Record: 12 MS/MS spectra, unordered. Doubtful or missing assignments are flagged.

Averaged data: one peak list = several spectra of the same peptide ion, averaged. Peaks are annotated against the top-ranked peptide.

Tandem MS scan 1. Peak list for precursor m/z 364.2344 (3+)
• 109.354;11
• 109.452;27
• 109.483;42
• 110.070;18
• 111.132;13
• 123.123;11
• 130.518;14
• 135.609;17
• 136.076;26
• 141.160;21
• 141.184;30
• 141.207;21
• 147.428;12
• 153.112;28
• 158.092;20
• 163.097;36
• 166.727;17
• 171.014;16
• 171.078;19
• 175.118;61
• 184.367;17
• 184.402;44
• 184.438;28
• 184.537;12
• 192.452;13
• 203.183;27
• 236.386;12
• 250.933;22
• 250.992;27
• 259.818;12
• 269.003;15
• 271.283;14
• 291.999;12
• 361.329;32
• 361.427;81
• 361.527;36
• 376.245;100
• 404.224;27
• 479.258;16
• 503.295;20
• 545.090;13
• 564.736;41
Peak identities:
158.092 y1-NH3+
175.118 y1+
376.245 b1+
404.224 y3+
503.295 y4+
Top hit: (itraq8)-AIVVTQR [secure]
Elemental formula: C41[13C]7H87N14[15N]O13 | Explained intensity: 21% | Backbone bonds with an ion: 4 of 6

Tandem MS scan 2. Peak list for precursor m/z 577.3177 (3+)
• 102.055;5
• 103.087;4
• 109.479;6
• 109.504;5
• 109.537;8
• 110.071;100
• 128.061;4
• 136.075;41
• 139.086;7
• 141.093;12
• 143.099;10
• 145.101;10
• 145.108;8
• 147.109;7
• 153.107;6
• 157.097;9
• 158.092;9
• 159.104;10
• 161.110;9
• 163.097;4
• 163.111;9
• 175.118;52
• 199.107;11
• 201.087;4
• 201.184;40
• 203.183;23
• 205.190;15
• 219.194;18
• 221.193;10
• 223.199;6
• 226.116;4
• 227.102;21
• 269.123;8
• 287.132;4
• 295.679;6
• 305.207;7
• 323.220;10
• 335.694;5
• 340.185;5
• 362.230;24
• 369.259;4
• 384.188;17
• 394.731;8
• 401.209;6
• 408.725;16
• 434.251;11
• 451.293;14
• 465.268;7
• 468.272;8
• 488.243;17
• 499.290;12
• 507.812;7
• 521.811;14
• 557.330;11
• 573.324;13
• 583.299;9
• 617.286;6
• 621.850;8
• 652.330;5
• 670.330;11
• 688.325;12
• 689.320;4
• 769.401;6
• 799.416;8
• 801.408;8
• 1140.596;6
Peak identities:
102.055 Imm-E
158.092 y1-NH3+
175.118 y1+
287.132 y2-NH3+
295.679 b2++
305.207 intact tag
335.694 b3-NH3++
340.185 internal PEL
384.188 y3-NH3+
401.209 y3+
408.725 b4++
434.251 b1+
465.268 b5++
488.243 y4+
521.811 b6++
557.330 b7++
573.324 b2-NH3+
617.286 y5+
621.850 b8++
688.325 y6+
689.320 y6+ isotope
769.401 b11-H2O++
799.416 b4-NH3+
801.408 y7+
1140.596 y10+
Top hit: (itraq8)-ERPELLAESPER [secure]
Elemental formula: C67[13C]7H124N21[15N]O25 | Explained intensity: 33% | Backbone bonds with an ion: 9 of 11

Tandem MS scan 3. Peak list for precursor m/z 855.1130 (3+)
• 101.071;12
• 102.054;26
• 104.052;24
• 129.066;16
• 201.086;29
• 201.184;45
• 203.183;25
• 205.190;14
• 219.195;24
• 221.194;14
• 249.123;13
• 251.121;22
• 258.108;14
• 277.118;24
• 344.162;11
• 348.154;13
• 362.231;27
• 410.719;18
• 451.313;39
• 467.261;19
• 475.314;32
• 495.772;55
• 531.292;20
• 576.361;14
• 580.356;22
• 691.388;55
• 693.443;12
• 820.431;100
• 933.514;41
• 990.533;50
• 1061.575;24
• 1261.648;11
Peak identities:
101.071 internal GA-CO
102.054 Imm-E
104.052 Imm-M
129.066 internal GA
201.086 internal AE
249.123 internal FE-CO
258.108 internal GAE
277.118 internal FE
348.154 internal FEA
362.231 b1+
451.313 y1+
475.314 b2+
576.361 b3+
580.356 y2+
691.388 b4+
693.443 y3+
820.431 b5+
933.514 b6+
990.533 b7+
1061.575 b8+
1261.648 b10+
Top hit: (itraq8)-GLTDELGAEAMMFEALEK(itraq8) [secure]
Elemental formula: C98[13C]14H183N25[15N]2O36S2 | Explained intensity: 69% | Backbone bonds with an ion: 12 of 17

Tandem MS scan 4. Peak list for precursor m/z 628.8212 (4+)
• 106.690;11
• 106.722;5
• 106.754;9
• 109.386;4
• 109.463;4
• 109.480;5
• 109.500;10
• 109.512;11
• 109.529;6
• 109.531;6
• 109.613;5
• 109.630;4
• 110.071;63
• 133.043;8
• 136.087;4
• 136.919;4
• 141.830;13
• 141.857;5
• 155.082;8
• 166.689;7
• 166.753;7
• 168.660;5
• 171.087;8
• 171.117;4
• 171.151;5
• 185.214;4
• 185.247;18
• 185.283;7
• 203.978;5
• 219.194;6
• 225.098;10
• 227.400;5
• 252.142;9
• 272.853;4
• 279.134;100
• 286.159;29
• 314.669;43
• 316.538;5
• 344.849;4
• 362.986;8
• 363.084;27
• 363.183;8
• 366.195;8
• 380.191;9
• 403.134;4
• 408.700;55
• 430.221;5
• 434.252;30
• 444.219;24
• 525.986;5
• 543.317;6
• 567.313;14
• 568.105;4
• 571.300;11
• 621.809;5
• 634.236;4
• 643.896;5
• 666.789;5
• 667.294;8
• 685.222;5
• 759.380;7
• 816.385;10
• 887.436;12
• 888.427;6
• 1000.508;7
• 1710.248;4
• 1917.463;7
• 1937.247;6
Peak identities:
110.071 Imm-H
133.043 Imm-C(cam)
155.082 internal PG
225.098 internal HS
279.134 y2+
286.159 b2++
314.669 b3++
380.191 b4++
408.700 b5++
434.252 b1+
444.219 b6++
543.317 a2+
571.300 b2+
666.789 b10++
667.294 b10++ isotope
759.380 b4+
816.385 b5+
887.436 b6+
888.427 b6+ isotope
1000.508 b7+
Top hit: (itraq8)-EHGMGAIC(cam)N(deam)GIALHSPGLIPY [probable]
Elemental formula: C104[13C]7H174N29[15N]O32S2 | Explained intensity: 58% | Backbone bonds with an ion: 9 of 20

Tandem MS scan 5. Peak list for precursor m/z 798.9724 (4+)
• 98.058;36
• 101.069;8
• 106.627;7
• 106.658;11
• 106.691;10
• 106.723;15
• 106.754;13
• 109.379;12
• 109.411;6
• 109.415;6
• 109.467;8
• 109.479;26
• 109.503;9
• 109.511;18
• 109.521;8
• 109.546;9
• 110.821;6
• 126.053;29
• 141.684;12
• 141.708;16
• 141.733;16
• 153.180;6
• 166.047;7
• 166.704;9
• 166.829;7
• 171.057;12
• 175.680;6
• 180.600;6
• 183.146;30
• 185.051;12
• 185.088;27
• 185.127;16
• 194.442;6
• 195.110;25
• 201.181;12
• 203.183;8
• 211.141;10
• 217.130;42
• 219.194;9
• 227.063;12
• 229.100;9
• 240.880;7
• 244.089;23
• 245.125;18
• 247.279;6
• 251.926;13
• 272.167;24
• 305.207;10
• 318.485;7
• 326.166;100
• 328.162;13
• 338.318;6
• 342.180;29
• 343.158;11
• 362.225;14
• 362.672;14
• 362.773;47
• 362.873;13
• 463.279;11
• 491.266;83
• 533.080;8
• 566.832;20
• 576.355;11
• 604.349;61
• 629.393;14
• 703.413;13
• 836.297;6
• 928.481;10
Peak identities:
101.069 Imm-Q
272.167 y2+
305.207 intact tag
326.166 internal DLP
328.162 internal PMV
342.180 internal PPF
343.158 internal VQD
362.225 b1+
463.279 a2+
491.266 b2+
576.355 a3+
604.349 b3+
629.393 y8++
703.413 b4+
928.481 b6-H2O+
Top hit: (itraq8)-GEIVQDLPPPFPLDLPMVLIK(itraq8)PR [probable]
Elemental formula: C136[13C]14H246N34[15N]2O37S | Explained intensity: 36% | Backbone bonds with an ion: 6 of 22

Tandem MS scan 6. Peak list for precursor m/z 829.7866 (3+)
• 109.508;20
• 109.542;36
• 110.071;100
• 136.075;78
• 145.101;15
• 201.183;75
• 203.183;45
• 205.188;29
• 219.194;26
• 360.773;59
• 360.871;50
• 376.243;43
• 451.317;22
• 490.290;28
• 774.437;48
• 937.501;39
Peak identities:
110.071 Imm-H
136.075 Imm-Y
376.243 b1+
451.317 y1+
490.290 b2+
774.437 b5+
937.501 b6+
Top hit: (itraq8)-ANLNGYLAYHTGQSLEK(itraq8) [probable]
Elemental formula: C97[13C]14H175N29[15N]2O33 | Explained intensity: 50% | Backbone bonds with an ion: 5 of 16

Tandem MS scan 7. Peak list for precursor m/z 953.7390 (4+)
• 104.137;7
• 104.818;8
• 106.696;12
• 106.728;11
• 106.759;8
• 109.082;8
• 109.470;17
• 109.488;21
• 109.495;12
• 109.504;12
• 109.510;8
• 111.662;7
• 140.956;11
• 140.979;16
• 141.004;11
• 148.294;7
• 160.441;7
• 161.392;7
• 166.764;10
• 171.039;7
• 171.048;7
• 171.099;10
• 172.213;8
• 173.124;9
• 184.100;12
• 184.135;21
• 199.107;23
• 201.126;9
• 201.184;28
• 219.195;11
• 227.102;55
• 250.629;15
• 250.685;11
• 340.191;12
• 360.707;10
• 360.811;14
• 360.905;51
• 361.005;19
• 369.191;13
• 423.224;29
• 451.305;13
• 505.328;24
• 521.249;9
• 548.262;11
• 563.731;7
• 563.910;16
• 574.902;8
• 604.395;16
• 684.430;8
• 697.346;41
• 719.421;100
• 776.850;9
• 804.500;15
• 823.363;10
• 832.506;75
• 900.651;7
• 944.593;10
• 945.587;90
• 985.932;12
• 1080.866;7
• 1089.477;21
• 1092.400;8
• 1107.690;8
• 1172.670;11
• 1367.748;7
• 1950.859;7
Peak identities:
340.191 internal LPE
369.191 internal DPR
505.328 b2+
604.395 b3+
697.346 y9++
719.421 b4+
804.500 a5+
832.506 b5+
945.587 b6+
Top hit: (itraq8)-SLVDLLPEITVVSGDPYNSDPRDPEC(cam)MGK(itraq8) [probable]
Elemental formula: C151[13C]14H267N41[15N]2O55S2 | Explained intensity: 34% | Backbone bonds with an ion: 6 of 28

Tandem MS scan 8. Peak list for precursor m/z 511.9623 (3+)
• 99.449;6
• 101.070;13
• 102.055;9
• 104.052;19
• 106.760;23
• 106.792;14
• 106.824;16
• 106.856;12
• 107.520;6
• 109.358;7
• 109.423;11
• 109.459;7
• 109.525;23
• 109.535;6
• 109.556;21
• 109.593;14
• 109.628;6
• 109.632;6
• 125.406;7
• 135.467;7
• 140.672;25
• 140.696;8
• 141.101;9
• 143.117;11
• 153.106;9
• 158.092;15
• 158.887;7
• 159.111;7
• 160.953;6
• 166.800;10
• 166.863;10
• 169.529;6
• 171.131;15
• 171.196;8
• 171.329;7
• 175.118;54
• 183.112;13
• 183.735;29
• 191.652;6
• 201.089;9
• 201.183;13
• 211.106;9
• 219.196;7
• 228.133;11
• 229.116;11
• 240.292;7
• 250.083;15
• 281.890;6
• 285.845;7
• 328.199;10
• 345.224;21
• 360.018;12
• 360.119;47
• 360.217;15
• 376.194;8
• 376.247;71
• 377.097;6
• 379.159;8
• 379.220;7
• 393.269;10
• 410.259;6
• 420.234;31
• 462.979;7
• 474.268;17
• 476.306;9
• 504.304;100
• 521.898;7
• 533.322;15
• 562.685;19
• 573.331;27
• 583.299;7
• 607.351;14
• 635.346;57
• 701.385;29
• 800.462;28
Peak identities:
101.070 Imm-Q
102.055 Imm-E
104.052 Imm-M
158.092 y1-NH3+
175.118 y1+
201.089 internal EA
211.106 internal VE-H2O
228.133 internal VQ
229.116 internal VE
328.199 y3-NH3+
345.224 y3+
376.247 b1+
474.268 y4+
476.306 a2+
504.304 b2+
573.331 y5+
607.351 a3+
635.346 b3+
701.385 y6+
800.462 y7+
Top hit: (itraq8)-AQMVVQVEAVR [secure]
Elemental formula: C59[13C]7H116N19[15N]O19S | Explained intensity: 45% | Backbone bonds with an ion: 9 of 10

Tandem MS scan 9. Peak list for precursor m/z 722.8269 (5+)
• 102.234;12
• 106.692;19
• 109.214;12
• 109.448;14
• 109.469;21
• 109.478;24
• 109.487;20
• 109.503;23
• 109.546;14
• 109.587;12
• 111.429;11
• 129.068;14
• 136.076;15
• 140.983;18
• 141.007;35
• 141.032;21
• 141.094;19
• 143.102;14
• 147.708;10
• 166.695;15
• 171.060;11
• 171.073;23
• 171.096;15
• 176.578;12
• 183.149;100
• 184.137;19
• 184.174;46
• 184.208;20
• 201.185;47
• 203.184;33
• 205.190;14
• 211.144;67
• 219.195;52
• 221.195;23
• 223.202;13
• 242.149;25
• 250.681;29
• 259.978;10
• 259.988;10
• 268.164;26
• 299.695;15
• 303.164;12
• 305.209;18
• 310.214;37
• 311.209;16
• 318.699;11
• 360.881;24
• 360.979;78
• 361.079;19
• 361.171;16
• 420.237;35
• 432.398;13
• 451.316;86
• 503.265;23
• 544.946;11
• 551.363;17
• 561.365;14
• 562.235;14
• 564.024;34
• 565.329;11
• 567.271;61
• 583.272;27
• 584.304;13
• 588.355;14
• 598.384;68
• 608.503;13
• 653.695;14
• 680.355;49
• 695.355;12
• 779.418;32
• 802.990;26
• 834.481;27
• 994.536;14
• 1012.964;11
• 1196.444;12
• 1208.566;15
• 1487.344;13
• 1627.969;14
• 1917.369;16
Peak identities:
242.149 internal LGA
268.164 internal PIG
299.695 y2++
305.209 intact tag
310.214 internal PLV
420.237 b1+
451.316 y1+
561.365 internal GAK(itraq8)
567.271 b2+
583.272 internal PIGAED
598.384 y2+
680.355 b3+
779.418 b4+
834.481 b10++
Top hit: (itraq8)-DM(ox)IVTNLGAK(itraq8)PLVLQIPIGAEDVFK(itraq8) [probable]
Elemental formula: C144[13C]21H277N38[15N]3O45S | Explained intensity: 27% | Backbone bonds with an ion: 7 of 24

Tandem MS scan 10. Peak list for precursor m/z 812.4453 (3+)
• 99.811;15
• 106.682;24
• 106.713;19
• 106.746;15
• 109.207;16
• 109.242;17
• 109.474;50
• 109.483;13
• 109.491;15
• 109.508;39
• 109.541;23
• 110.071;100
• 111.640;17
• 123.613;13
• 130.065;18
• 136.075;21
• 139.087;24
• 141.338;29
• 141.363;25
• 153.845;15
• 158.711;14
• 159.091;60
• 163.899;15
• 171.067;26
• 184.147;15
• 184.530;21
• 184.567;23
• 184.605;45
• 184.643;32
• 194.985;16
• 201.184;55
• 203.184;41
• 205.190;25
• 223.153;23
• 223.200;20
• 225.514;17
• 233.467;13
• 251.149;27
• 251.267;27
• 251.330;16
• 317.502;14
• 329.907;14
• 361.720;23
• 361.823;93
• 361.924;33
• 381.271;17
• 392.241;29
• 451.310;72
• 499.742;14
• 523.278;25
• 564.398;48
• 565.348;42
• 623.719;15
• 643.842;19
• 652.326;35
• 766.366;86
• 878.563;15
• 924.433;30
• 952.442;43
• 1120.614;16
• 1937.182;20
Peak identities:
110.071 Imm-H
159.091 Imm-W
392.241 b1+
451.310 y1+
523.278 b2+
564.398 y2+
652.326 b3+
766.366 b4+
952.442 b5+
Top hit: (itraq8)-SMENWAEENLLIHLK(itraq8) [secure]
Elemental formula: C95[13C]14H175N27[15N]2O31S | Explained intensity: 29% | Backbone bonds with an ion: 7 of 14

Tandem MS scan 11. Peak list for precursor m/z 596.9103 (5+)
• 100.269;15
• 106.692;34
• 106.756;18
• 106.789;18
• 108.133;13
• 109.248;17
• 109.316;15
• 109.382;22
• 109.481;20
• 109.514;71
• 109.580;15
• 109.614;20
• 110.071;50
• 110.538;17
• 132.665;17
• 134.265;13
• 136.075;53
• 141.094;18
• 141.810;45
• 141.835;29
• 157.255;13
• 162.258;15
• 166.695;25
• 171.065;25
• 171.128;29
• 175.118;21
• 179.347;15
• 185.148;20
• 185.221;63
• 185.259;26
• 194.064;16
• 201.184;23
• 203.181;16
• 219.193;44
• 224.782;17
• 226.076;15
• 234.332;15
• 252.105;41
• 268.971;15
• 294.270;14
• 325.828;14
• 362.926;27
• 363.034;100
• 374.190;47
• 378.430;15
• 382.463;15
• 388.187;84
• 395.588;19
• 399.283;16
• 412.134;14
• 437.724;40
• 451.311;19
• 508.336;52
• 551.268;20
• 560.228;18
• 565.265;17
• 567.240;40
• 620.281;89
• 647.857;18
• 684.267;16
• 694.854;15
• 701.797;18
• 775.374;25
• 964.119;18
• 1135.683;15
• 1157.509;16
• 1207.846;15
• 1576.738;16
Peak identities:
110.071 Imm-H
136.075 Imm-Y
388.187 b4++
437.724 b5++
451.311 y1+
508.336 y2+
551.268 b2+
560.228 internal PPSYD
620.281 b8++
701.797 b9++
775.374 b4+
Top hit: (itraq8)-MDSHVYSDYVVPPSYDSLLGK(itraq8) [probable]
Elemental formula: C121[13C]14H206N30[15N]2O41S | Explained intensity: 26% | Backbone bonds with an ion: 7 of 20

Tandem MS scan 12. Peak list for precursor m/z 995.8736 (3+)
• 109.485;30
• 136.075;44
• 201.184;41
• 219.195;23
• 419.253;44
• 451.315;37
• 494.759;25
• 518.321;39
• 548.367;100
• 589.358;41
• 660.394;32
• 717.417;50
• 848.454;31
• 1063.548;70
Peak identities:
136.075 Imm-Y
419.253 b1+
451.315 y1+
518.321 b2+
548.367 y2+
589.358 b3+
660.394 b4+
717.417 b5+
848.454 b6+
1063.548 b9+
Top hit: (itraq8)-NVAAGMTGGLAYLLDEDDTLLPK(itraq8) [favoured]; (itraq8)-NVAAGMTGGLAYILDEDN(deam)TLLPK(itraq8) [outside chance]
More than one sequence is compatible with the scan.

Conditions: Sampled organism(s): Arabidopsis thaliana. These are HCD spectra.